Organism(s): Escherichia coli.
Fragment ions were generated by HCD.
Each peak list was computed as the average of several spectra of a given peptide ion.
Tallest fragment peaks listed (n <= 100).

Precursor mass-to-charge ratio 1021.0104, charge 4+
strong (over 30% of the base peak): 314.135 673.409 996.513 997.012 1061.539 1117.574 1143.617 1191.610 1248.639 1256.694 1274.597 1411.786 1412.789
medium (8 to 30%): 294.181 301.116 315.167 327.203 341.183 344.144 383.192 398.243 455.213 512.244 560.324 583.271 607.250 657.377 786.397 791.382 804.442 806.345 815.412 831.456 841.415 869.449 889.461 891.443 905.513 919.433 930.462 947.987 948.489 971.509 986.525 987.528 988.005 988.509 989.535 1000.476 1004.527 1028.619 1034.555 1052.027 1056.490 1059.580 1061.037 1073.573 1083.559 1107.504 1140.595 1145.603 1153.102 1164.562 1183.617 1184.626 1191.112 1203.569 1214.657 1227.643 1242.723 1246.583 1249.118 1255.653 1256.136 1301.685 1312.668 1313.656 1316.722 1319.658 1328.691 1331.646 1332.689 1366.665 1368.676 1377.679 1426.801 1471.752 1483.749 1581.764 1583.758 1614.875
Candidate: KN[Deamidated]VFALPTDMPIEDGAFIEPITVGLHAFHLAQGC[Carbamidomethyl]ENK - 0.99
Molecular formula: C184H282N46O55S2
Protein match: Galactitol 1-phosphate 5-dehydrogenase (gatD, P0A9S3)
Location: 126-162
Residues the ladder does not order: K1-D9, P11-I12, D14-G15, T22-V23, G24-H26, A31-Q32, G33-K37
Annotation: 607.25 [y5]; 806.35 [y7]; 919.43 [y8]; 1056.49 [y9]; 1203.57 [y10]; 1274.60 [y11]; 1581.76 [y14]; 791.38 [y14^2]; 891.44 [y16^2]; 947.99 [y17^2]; 996.51 [y18^2]; 1061.04 [y19^2]; 1117.57 [y20^2]; 1191.11 [y21^2]; 1312.67 [y24^2]; 988.51 [y27^3]; 987.53 [b9]; 1328.69 [b12]; 815.41 [b15^2]; 988.01 [y18-NH3^2]; 1052.03 [y19-H2O^2]; 1368.68 [y25-NH3^2]; 314.14 [int PTD]; 455.21 [int PIED]; 512.24 [int PIEDG]; 583.27 [int PIEDGA]; 948.49 [y17^2 isotope]; 997.01 [y18^2 isotope]; 1061.54 [y19^2 isotope]; 1191.61 [y21^2 isotope]